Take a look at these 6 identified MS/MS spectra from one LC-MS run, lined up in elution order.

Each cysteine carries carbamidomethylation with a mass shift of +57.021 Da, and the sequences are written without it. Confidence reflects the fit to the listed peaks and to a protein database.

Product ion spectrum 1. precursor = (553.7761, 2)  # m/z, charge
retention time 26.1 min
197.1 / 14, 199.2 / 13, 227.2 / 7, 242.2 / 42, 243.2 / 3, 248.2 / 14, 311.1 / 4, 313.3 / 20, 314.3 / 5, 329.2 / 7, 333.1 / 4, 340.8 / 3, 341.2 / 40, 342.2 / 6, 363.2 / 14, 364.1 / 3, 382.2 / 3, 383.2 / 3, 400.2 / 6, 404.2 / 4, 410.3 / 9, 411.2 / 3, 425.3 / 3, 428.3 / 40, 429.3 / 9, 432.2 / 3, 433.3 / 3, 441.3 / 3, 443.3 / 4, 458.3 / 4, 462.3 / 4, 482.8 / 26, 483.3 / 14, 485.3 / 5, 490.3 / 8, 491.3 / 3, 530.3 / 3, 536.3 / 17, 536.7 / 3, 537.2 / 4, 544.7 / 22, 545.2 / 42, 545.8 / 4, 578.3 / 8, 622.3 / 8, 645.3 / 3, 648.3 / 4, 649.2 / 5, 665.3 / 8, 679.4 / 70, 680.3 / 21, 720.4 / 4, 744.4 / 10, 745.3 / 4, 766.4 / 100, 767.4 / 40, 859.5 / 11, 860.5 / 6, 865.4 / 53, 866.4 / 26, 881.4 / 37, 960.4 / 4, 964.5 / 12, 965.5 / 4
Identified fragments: 242.2 [b3], 248.2 [y2], 313.3 [a4], 341.2 [b4], 363.2 [y3], 364.1 [y3 M+1], 410.3 [b5-H2O], 411.2 [b5-H2O M+1], 428.3 [b5], 429.3 [b5 M+1], 462.3 [y4], 482.8 [y9++], 485.3 [b6], 545.2 [p-H2O++], 622.3 [y5], 645.3 [b7], 679.4 [y6], 680.3 [y6 M+1], 744.4 [b8], 745.3 [b8 M+1], 766.4 [y7], 767.4 [y7 M+1], 859.5 [b9], 860.5 [b9 M+1], 865.4 [y8], 866.4 [y8 M+1], 960.4 [b10], 964.5 [y9], 965.5 [y9 M+1]
Possible sequences:
1. AAVVSGCVDTK [near certain, 99%]
Modified residues: only the fixed ones | Precursor error: -5.5 ppm | Bond coverage: 9 of 10 | Protein's organism: Prymnesium parvum

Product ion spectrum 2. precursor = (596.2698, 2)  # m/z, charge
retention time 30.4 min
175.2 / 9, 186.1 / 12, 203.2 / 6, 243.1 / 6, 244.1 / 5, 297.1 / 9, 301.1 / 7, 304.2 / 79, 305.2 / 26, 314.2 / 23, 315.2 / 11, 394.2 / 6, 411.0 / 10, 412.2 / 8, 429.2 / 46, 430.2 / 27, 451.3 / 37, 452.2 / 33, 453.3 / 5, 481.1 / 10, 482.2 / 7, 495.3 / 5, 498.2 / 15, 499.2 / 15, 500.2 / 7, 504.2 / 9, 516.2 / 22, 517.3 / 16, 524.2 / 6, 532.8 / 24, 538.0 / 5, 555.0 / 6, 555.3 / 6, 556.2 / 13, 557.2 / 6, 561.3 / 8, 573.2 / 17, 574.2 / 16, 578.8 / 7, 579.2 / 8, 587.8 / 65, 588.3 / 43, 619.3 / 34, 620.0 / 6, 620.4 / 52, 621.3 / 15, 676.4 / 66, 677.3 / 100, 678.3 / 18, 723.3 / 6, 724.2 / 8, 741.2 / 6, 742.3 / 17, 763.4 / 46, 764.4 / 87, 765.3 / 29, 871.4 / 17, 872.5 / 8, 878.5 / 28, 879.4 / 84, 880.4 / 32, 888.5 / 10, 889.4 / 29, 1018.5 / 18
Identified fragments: 175.2 [y1], 186.1 [b3], 297.1 [b4-NH3], 304.2 [y2], 314.2 [b4], 429.2 [b5], 451.3 [y3], 498.2 [b6-H2O], 516.2 [b6], 555.3 [b7-H2O], 556.2 [b7-NH3], 557.2 [b7-NH3 M+1], 573.2 [b7], 619.3 [y5], 676.4 [y6], 723.3 [b9-H2O], 741.2 [b9], 763.4 [y7], 871.4 [b10-NH3], 872.5 [b10-NH3 M+1], 878.5 [y8], 888.5 [b10]
Possible sequences:
1. AGGQDSGPAFER [near certain, 99%]
Modified residues: none | Precursor error: -5.5 ppm | Bond coverage: 8 of 11 | Protein's organism: Prymnesium parvum

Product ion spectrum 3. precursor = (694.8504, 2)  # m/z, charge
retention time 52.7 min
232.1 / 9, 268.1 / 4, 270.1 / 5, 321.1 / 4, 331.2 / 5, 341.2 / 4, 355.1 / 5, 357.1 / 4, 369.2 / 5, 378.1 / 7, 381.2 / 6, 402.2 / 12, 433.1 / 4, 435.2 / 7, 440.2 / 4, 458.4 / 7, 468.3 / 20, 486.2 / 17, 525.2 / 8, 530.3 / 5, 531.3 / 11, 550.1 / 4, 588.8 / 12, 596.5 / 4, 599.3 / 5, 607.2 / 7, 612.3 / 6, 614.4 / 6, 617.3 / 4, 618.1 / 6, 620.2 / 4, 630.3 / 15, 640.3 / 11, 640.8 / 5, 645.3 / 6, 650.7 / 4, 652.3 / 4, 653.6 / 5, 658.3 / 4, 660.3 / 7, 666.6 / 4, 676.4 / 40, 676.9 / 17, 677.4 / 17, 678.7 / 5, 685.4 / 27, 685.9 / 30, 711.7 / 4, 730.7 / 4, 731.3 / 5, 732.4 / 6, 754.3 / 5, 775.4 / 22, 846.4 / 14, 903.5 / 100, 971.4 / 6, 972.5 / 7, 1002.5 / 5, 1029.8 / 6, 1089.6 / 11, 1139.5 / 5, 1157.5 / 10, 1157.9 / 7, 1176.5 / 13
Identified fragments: 232.1 [y2], 331.2 [y3], 369.2 [b4-H2O], 402.2 [y4], 458.4 [a5], 468.3 [b5-H2O], 486.2 [b5], 525.2 [b6-H2O], 531.3 [y5], 588.8 [y12++], 596.5 [b7-H2O], 614.4 [b7], 660.3 [y6], 685.9 [p-H2O++], 775.4 [y7], 846.4 [y8], 903.5 [y9], 1002.5 [y10], 1089.6 [y11], 1139.5 [b12-H2O], 1157.5 [b12], 1176.5 [y12]
Possible sequences:
1. VLSSVGADEEAVGR [near certain, 99%]
Modified residues: none | Precursor error: -5.8 ppm | Bond coverage: 11 of 13

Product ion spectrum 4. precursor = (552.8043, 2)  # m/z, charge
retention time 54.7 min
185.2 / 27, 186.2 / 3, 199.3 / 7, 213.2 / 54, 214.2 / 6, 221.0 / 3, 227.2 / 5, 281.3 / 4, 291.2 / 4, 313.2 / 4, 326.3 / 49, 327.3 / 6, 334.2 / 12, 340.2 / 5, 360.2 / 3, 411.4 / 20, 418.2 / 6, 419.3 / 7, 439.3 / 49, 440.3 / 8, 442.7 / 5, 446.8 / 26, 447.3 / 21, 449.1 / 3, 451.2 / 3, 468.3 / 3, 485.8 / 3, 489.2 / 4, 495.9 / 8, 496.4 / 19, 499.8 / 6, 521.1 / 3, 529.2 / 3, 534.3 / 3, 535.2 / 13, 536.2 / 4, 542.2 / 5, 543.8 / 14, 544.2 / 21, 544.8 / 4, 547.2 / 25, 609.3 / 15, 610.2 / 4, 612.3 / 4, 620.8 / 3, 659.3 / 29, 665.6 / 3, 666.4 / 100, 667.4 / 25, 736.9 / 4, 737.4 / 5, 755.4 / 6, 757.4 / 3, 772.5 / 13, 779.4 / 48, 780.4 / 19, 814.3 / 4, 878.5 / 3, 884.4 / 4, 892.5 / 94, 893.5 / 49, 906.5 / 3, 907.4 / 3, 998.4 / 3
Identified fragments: 185.2 [a2], 213.2 [b2], 291.2 [y3], 326.3 [b3], 411.4 [a4], 439.3 [b4], 440.3 [b4 M+1], 446.8 [y9++], 496.4 [b5], 543.8 [p-H2O++], 609.3 [y6], 610.2 [y6 M+1], 666.4 [y7], 667.4 [y7 M+1], 757.4 [b7], 779.4 [y8], 780.4 [y8 M+1], 892.5 [y9], 893.5 [y9 M+1]
Possible sequences:
1. IVLIGCTGSGK [near certain, 99%]
Modified residues: only the fixed ones | Precursor error: -6.2 ppm | Bond coverage: 6 of 10 | Protein's organism: Prymnesium parvum

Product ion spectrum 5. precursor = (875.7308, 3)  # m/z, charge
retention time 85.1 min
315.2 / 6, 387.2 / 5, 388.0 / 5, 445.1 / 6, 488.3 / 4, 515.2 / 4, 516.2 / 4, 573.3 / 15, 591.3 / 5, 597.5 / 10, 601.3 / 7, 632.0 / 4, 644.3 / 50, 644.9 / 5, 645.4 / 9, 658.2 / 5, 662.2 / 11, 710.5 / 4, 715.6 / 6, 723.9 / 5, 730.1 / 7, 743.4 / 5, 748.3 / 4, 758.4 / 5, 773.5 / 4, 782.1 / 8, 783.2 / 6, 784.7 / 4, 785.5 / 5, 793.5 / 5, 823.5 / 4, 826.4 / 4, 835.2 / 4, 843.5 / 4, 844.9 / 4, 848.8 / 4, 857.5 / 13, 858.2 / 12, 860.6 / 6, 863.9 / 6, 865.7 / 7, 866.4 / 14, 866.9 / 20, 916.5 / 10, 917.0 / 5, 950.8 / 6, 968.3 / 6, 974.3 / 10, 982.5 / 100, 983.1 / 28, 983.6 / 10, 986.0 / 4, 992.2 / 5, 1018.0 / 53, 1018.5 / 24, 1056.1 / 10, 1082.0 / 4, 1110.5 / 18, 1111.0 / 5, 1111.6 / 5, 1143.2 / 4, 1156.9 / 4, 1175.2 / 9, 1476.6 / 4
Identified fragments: 387.2 [y7++], 388.0 [b3-H2O], 445.1 [b4-H2O], 488.3 [y4], 573.3 [b5-H2O], 591.3 [b5], 644.3 [b6-H2O], 658.2 [y12++], 662.2 [b6], 758.4 [y14++], 773.5 [y7], 974.3 [y18-NH3++], 982.5 [y18++], 1018.0 [y19++], 1082.0 [y20++], 1110.5 [b10 or y21++], 1175.2 [y22++]
Possible sequences:
1. EFEGQAPSYTSLNHFGSGDIPM(ox)PK [very likely, 90%]
Modified residues: oxidation on M22 | Precursor error: -5.6 ppm | Bond coverage: 8 of 23 | Protein's organism: Prymnesium parvum

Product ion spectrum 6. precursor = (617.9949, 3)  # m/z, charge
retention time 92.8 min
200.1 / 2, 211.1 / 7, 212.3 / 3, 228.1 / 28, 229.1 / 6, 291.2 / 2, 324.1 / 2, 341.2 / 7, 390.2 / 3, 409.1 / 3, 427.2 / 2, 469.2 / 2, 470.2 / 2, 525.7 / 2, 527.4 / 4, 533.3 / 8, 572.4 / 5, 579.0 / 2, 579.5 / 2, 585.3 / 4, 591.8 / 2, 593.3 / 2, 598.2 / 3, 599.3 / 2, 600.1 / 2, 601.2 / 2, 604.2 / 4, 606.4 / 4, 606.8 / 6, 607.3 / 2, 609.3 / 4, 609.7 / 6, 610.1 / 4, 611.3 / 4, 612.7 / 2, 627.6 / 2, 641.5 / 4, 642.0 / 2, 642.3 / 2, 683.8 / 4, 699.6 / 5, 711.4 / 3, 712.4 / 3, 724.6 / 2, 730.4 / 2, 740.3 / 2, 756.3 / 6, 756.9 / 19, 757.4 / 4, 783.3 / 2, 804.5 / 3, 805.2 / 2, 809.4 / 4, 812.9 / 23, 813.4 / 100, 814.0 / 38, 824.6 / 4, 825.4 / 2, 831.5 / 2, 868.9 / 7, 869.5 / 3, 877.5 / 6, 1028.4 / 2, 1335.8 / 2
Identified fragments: 211.1 [b2-NH3], 228.1 [b2], 291.2 [y3], 341.2 [b3], 390.2 [y4], 527.4 [y5], 598.2 [y6], 641.5 [y12++], 711.4 [y7], 756.9 [y14++], 812.9 [y15++], 824.6 [y8], 825.4 [y8 M+1], 1028.4 [b9]
Possible sequences:
1. VQLDDTEQVILAHVSGK [near certain, 99%]
Modified residues: none | Precursor error: -5.9 ppm | Bond coverage: 9 of 16 | Protein's organism: Prymnesium parvum

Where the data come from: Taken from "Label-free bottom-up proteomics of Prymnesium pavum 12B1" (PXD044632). Organism(s): Prymnesium parvum. Bottom-up label-free proteomics of the haptophyte alga Prymnesium parvum strain 12B1, aimed at finding tryptic peptides that confirm expression of the putative giant PKZILLA polyketide synthase proteins. One cell pellet was digested and injected three times as technical replicates. Recorded for this sample: strain: 12B1; material: lyophilized cell pellet; extract: tryptic peptides (urea/SDS lysate). The sample was digested using trypsin. Fragmentation: CID; instrument: Orbitrap Fusion. The fragment scans are low resolution (about ±0.5 m/z).